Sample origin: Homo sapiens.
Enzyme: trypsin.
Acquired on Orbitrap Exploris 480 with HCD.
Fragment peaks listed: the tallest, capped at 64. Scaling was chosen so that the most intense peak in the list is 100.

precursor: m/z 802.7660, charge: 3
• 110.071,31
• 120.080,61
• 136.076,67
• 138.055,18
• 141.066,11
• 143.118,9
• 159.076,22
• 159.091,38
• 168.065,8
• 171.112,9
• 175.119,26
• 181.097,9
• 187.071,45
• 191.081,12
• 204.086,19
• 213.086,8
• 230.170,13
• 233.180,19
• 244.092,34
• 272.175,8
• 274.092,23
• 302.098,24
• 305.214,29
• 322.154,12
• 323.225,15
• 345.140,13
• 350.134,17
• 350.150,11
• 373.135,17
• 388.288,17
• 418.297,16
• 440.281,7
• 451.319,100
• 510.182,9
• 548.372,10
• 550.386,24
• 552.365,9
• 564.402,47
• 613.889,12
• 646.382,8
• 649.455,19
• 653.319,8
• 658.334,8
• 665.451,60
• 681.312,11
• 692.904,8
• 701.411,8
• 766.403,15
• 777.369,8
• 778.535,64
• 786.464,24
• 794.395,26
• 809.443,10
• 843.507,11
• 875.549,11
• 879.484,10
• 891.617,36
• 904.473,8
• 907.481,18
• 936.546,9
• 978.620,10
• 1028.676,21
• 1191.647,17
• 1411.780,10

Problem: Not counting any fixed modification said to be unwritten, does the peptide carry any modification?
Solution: Yes, record a TMTpro tag on K18.

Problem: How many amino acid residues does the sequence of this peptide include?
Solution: Peptide length = 18 residues.

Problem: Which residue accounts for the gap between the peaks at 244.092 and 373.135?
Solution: Measured gap 129.043 versus residue mass 129.043: a match to glutamate (E).

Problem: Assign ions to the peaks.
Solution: y1 +K(+304.21) at 451.32 | y2 +L at 564.40 | y3 +T at 665.45 | y4 +L at 778.54 | y5 +L at 891.62 | y6 +H at 1028.68 | y9++ +QNM at 701.41 | y11++ +GL at 786.46 | b2 +AD at 187.07 | b3 +G at 244.09 | b4 +E at 373.14 | y9-NH3++ at 692.90 | a2 at 159.08 | a4 at 345.14 | internal LG-CO at 143.12 | internal LG at 171.11 | internal DGE at 302.10 | internal YW-CO at 322.15 | internal GEY at 350.13 | internal YW at 350.15 | H immonium at 110.07 | Y immonium at 136.08 | W immonium at 159.09 | cleaved tag at 305.21

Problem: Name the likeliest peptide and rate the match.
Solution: ADGEYWLGLQNMHLLTLK(+304.21) (0.99)

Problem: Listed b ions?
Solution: b2, b3 and b4.